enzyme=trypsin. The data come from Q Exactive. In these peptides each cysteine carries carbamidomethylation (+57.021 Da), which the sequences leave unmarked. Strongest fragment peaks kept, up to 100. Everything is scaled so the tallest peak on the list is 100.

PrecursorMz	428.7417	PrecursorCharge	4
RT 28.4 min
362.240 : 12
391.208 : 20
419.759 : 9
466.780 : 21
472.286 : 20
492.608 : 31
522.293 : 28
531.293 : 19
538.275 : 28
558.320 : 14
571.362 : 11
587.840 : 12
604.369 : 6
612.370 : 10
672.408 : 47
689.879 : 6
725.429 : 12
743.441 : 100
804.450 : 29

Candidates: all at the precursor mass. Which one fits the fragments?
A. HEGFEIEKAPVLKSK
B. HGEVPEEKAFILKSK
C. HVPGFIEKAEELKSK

(C)

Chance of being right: 99%
What each peak is: y3 = 362.240, b4 = 391.208, y8^2+ = 466.780, y13^3+ = 492.608, y9-H2O^2+ = 522.293, y9^2+ = 531.293, b5 = 538.275, y10^2+ = 587.840, y5 = 604.369, y12^2+ = 689.879, y7 = 804.450